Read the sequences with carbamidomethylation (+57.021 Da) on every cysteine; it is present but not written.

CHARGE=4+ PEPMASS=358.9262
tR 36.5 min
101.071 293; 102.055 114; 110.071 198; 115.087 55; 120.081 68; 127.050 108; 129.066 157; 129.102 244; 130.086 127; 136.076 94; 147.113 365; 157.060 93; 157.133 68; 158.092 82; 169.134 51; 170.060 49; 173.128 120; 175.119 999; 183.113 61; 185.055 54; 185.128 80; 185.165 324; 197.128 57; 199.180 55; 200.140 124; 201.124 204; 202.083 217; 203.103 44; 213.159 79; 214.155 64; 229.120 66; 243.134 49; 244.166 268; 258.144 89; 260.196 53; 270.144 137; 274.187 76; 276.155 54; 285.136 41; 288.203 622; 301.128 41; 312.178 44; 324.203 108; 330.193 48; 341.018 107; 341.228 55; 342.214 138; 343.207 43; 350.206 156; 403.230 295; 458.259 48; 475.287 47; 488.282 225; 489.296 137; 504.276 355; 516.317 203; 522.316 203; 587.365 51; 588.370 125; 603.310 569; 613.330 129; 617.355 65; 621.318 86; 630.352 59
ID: GDITEEEHPIHR
Posterior probability: 0.90
Formula: C60H93N19O22
Calculated mass: 1431.6743 Da
Precursor error: +1.0 ppm
Explained intensity: 19%
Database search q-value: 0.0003
Peak assignments: 102.06 (Imm-E) | 110.07 (Imm-H) | 158.09 (y1-NH3) | 175.12 (y1) | 258.14 (a3) | 312.18 (y2) | 330.19 (y5++) | 522.32 (y4)

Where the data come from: Protease for the digest: trypsin. Fragmentation type: HCD.